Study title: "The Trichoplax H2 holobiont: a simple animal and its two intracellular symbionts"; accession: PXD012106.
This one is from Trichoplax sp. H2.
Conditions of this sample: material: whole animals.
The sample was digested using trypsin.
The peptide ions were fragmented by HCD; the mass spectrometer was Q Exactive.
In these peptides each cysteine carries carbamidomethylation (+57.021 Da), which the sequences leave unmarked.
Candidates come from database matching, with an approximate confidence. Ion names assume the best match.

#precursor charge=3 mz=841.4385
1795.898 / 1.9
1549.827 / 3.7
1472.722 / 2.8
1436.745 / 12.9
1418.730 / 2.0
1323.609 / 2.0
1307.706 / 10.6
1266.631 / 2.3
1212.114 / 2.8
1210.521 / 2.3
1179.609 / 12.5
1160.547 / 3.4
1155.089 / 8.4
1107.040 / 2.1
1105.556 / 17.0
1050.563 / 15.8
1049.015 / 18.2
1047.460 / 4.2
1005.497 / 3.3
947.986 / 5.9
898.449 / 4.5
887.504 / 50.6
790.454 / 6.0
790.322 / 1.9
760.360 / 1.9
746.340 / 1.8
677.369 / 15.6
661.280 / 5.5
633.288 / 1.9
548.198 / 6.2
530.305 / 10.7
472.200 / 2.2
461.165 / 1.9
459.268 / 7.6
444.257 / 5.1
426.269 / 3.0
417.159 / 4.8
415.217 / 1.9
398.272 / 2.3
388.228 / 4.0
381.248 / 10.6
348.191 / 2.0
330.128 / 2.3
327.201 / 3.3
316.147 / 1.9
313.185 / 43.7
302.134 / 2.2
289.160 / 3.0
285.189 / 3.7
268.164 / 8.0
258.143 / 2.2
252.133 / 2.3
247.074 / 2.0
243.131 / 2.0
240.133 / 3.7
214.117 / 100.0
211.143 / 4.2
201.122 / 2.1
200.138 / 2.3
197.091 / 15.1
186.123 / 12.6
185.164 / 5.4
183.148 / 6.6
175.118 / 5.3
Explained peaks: 175.118 (y(1)); 289.160 (y(2)); 388.228 (y(3)); 459.268 (y(4)); 530.305 (y(5)); 677.369 (y(6)); 790.454 (y(7)); 887.504 (y(8)); 444.257 (y(8)^2); 1050.563 (y(9)); 1179.609 (y(10)); 1307.706 (y(11)); 1436.745 (y(12)); 1549.827 (y(13)); 1795.898 (y(15)); 898.449 (y(15)^2); 947.986 (y(16)^2); 1005.497 (y(17)^2); 1049.015 (y(18)^2); 1105.556 (y(19)^2); 1155.089 (y(20)^2); 1212.114 (y(21)^2); 214.117 (b(2)); 313.185 (b(3)); 426.269 (b(4)); 1472.722 (b(13)); 1418.730 (y(12)-H2O); 197.091 (b(2)-NH3); 186.123 (a(2)); 285.189 (a(3)); 398.272 (a(4)); 183.148 (internal PL-CO); 201.122 (internal IS); 211.143 (internal PL); 240.133 (internal EK-H2O); 243.131 (internal IE); 247.074 (internal DM); 258.143 (internal EK); 302.134 (internal SDV); 316.147 (internal ISD); 327.201 (internal NVI); 330.128 (internal DVD); 415.217 (internal VISD); 417.159 (internal SDVD); 461.165 (internal DVDM)
ID: VNVISDVDMIEKEYPLFAAVNR
Estimated probability: 0.99
Matched intensity: 87%; Bond coverage: 20 of 21; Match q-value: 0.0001; Protein match: Cytosol aminopeptidase domain-containing protein (TRIADDRAFT_28416, B3S3I1); Residues: 139-160; Measured neutral mass: 2521.294 Da; Order taken from the database: D8-M9